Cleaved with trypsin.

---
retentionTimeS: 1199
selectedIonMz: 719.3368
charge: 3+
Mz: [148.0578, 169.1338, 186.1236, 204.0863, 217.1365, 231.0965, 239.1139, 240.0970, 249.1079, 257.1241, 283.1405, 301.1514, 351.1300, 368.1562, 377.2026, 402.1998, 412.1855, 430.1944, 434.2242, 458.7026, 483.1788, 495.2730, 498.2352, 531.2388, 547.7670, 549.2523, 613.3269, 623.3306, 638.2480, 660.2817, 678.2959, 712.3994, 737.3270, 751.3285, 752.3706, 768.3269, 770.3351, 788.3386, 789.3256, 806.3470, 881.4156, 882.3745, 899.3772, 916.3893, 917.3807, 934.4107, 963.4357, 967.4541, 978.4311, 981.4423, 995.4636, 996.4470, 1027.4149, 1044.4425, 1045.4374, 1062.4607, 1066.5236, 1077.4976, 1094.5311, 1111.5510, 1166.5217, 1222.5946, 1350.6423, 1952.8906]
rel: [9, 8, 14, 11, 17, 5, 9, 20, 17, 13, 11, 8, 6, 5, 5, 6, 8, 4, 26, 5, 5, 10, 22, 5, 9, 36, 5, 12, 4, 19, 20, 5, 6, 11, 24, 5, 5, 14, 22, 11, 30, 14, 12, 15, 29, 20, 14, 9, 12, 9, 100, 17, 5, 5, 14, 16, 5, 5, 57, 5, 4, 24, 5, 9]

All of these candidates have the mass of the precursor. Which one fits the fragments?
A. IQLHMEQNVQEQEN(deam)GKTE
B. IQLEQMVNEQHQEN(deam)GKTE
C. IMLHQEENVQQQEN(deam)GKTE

Option C: IMLHQEENVQQQEN(deam)GKTE.

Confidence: firm
Fragment matches:
y1 148.0578
GK internal 186.1236
a2 217.1365
y2-H2O 231.0965
y2 249.1079
QQ internal 257.1241
N(deam)GK internal 301.1514
y3 377.2026
N(deam)GKT internal 402.1998
EN(deam)GK internal 430.1944
y4 434.2242
y8-H2O++ 458.7026
b4 495.2730
b8++ 498.2352
y5-H2O 531.2388
b9++ 547.7670
y5 549.2523
b5 623.3306
y6-H2O 660.2817
y6 678.2959
b6 752.3706
y7-H2O 788.3386
y7-NH3 789.3256
y7 806.3470
b7 881.4156
y8-H2O 916.3893
y8-NH3 917.3807
y8 934.4107
b8-NH3 978.4311
b8 995.4636
b17-NH3++ 996.4470
y9-H2O 1044.4425
y9-NH3 1045.4374
y9 1062.4607
b9-NH3 1077.4976
b9 1094.5311
b10 1222.5946
b11 1350.6423